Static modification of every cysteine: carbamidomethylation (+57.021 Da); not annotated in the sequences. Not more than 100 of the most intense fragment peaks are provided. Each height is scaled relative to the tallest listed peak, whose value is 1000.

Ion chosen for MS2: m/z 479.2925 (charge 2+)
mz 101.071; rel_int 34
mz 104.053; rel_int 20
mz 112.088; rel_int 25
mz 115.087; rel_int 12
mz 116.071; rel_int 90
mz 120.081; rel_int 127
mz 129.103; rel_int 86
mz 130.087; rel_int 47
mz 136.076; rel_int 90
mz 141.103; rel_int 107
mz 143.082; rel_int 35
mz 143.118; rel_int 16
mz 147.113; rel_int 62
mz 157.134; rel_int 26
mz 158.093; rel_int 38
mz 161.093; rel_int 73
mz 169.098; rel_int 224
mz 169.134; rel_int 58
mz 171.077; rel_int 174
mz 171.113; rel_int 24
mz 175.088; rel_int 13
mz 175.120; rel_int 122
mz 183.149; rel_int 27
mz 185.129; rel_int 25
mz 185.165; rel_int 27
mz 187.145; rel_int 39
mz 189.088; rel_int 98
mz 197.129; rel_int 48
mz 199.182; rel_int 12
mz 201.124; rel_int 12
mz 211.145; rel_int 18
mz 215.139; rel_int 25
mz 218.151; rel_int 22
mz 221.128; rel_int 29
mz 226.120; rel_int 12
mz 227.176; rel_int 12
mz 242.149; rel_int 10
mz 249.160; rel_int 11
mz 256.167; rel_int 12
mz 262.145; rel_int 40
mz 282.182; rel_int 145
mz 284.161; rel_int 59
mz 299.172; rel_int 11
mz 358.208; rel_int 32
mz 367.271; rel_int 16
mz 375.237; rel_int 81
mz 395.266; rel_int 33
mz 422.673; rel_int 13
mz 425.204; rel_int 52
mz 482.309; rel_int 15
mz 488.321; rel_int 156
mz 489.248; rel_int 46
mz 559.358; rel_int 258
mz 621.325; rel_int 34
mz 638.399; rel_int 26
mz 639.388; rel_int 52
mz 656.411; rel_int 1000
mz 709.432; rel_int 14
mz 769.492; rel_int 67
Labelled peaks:
y1+ +R	175.120
y3+ +LS	375.237
y4+ +I	488.321
y5+ +A	559.358
y6+ +P	656.411
y7+ +L	769.492
b2+ +ST	189.088
y1-NH3+	158.093
y3-NH3+	358.208
y6-H2O+	638.399
y6-NH3+	639.388
b2-H2O+	171.077
b3-H2O+	284.161
a2+	161.093
int(PA-CO)	141.103
int(AI-CO)	157.134
int(PA)	169.098
int(LP-CO)	183.149
int(AI)	185.129
int(TL-CO)	187.145
int(TL-H2O)	197.129
int(IL-CO)	199.182
int(LS)	201.124
int(LP)	211.145
int(TL)	215.139
int(IL)	227.176
int(LPA)	282.182
int(LPAI)	395.266
immonium R-NH3	112.088
Plausible peptides:
1) STLPAILSR 99%
Modified residues: none
Molecular formula: C42H76N12O13
Monoisotopic mass: 956.5655 Da
Error: +5.2 ppm
Explained intensity: 74%
Cleavages seen: 6 of 8
Measured neutral mass: 956.570 Da

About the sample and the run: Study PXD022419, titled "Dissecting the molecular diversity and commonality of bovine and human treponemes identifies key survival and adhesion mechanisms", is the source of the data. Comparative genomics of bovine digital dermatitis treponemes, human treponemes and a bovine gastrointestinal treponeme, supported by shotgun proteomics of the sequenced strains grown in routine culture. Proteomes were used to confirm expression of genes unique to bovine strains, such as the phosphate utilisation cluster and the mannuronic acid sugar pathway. The enzyme used for digestion was trypsin. The experiment used Q Exactive as its mass spectrometer.